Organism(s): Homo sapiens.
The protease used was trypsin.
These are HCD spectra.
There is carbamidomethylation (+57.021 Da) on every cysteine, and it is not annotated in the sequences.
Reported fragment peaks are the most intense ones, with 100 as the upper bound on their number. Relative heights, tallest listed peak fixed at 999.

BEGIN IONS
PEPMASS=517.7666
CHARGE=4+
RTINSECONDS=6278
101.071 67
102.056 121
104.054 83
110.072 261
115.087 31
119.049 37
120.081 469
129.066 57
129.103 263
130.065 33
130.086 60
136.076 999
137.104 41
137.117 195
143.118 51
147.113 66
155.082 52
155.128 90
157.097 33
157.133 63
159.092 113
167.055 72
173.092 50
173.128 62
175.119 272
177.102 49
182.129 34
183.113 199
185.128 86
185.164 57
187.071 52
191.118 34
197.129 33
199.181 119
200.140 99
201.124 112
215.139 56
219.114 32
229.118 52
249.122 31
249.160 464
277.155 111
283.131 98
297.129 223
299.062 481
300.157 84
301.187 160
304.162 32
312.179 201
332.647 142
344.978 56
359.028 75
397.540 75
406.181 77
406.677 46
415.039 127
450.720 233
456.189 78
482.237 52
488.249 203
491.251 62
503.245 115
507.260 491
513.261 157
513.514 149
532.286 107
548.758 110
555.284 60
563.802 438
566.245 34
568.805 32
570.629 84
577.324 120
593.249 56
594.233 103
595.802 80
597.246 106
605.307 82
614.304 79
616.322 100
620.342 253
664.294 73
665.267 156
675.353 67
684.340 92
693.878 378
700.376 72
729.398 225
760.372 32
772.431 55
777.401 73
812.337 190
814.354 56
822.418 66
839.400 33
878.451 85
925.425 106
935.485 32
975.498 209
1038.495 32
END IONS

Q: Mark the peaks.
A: 175.119: y1, 312.179: y2, 450.720: y7 2+, 507.260: y8 2+, 563.802: y9 2+, 620.342: y10 2+, 693.878: y11 2+, 729.398: y12 2+, 532.286: y13 3+, 570.629: y14 3+, 614.304: y15 3+, 555.284: y9-NH3 2+, 456.189: b4-H2O, 593.249: b5-H2O, 594.233: b5-NH3, 297.129: b5-H2O 2+, 664.294: b6-H2O, 665.267: b6-NH3, 332.647: b6-H2O 2+, 812.337: b7-NH3, 406.181: b7-H2O 2+, 406.677: b7-NH3 2+, 925.425: b8-NH3, 101.071: a1, 200.140: a2, 513.261: prec-H2O 4+, 513.514: prec-NH3 4+, 173.128: internal-LS-CO, 183.113: internal-LS-H2O, 191.118: internal-AF-CO, 201.124: internal-LS, 219.114: internal-AF, 102.056: E immonium, 104.054: M immonium, 110.072: H immonium, 120.081: F immonium

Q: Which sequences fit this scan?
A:
  QVMDHAFLLLSSEREHR, probability 99%

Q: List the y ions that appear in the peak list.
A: y1, y2, y7, y8, y9, y10, y11, y12, y13, y14 and y15.

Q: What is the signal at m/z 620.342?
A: The ion at m/z 620.342 is y10 2+, corresponding to the last 10 residues (LLLSSEREHR), charge 2+.

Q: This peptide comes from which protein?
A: Protein-glutamine gamma-glutamyltransferase 4 (TGM4, P49221), residues 449 to 465.

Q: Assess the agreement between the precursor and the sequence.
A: Using the theoretical m/z of 517.7653, one obtains an error of +2.6 ppm.